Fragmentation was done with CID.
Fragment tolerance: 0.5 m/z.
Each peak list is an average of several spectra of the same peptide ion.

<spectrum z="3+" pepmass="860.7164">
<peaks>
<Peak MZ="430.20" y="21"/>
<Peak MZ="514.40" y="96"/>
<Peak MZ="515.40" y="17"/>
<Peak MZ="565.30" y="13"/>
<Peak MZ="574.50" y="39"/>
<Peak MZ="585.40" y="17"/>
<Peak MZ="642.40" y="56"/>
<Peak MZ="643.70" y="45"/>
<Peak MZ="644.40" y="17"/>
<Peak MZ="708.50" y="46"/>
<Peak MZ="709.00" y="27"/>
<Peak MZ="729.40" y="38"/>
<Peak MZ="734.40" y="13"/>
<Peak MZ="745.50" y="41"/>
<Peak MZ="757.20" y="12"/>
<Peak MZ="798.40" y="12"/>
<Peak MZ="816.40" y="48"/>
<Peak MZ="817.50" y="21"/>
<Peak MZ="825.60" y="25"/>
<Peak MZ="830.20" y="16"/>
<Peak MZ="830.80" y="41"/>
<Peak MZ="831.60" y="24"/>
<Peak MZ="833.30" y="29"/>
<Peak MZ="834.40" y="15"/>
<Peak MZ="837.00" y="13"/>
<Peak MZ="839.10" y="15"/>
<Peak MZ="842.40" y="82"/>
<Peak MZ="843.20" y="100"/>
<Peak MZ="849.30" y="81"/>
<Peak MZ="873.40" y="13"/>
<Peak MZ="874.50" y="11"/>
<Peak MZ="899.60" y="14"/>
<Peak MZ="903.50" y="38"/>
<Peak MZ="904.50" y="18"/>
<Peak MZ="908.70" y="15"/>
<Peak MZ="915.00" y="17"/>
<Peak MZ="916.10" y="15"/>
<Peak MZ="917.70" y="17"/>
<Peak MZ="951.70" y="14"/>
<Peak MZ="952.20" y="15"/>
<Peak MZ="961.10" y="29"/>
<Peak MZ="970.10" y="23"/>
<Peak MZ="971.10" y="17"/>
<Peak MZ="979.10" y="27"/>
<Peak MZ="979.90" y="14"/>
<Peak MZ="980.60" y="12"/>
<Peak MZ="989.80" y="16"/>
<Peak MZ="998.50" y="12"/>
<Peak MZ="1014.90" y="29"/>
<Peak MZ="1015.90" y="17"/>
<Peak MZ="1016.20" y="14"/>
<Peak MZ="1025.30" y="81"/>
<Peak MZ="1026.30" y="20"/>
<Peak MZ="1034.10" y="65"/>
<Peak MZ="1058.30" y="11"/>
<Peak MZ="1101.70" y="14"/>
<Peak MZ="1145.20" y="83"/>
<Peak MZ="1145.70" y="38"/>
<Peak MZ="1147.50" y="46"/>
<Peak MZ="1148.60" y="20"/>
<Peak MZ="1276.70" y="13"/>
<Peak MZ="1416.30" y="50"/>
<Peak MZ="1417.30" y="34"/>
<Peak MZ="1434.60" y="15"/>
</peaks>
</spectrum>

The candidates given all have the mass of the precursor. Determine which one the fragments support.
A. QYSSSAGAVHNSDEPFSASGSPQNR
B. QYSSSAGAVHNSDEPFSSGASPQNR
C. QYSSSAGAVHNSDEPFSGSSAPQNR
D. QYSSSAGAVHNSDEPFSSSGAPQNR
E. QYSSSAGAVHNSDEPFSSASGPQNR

The answer is QYSSSAGAVHNSDEPFSSSGAPQNR, option D. Matched b and y ions per candidate: 15 for A, 15 for B, 16 for C, 19 for D and 15 for E.

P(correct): 99%
Peaks accounted for: {"514.40": "y(4)", "515.40": "y(4) isotope", "574.50": "y(11)++", "585.40": "y(5)", "642.40": "y(6)", "708.50": "b(14)-H2O++", "729.40": "y(7)", "734.40": "b(8)-H2O", "798.40": "y(8)-H2O", "816.40": "y(8)", "817.50": "y(8) isotope", "903.50": "y(9)", "904.50": "y(9) isotope", "915.00": "y(17)++", "961.10": "b(19)-H2O++", "970.10": "b(19)++ or y(19)-H2O++", "979.10": "y(19)++", "998.50": "b(20)++", "1014.90": "y(20)++", "1034.10": "b(21)++", "1058.30": "y(21)++", "1101.70": "y(22)++", "1145.20": "y(23)++", "1147.50": "y(11)", "1148.60": "y(11) isotope", "1276.70": "y(12)"}